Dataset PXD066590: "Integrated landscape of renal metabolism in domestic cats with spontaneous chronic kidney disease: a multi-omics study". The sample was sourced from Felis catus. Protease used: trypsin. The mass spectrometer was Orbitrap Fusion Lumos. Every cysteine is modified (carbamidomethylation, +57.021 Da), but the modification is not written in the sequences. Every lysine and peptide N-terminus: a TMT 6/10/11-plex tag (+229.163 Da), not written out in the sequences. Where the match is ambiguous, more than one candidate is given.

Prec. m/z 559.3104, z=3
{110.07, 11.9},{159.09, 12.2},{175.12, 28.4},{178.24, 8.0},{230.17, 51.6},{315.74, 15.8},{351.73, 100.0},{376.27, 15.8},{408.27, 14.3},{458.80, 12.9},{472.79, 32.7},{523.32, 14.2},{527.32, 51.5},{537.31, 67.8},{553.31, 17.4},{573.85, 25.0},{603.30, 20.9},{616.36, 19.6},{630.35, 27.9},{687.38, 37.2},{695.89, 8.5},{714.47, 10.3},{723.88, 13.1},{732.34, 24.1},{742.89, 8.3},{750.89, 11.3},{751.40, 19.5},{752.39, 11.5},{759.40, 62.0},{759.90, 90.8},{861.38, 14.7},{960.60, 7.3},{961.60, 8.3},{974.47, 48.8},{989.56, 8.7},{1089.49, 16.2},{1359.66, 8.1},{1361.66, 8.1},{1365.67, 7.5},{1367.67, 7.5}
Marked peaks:
| m/z | ion |
|---|---|
| 175.12 | y1 +R |
| 603.30 | y4 +WNQ |
| 732.34 | y5 +E |
| 861.38 | y6 +E |
| 974.47 | y7 +L |
| 1089.49 | y8 +D |
| 351.73 | b2++ +KD |
| 408.27 | b3++ +L |
| 472.79 | b4++ +E |
| 537.31 | b5++ +E |
| 630.35 | b6++ +W |
| 687.38 | b7++ +N |
| 751.40 | b8++ +Q |
| 742.89 | b8-NH3++ |
| 553.31 | precursor-H2O+++ |
| 159.09 | imm W |
| 230.17 | cleaved tag |
Likeliest peptide: KDLEEWNQR (prob. 0.99)
Chemical formula: C68[13C]8H120N18[15N]2O22
Precursor error: -0.1 ppm
Share of listed intensity explained: 55%
Residues whose order the peaks leave open: none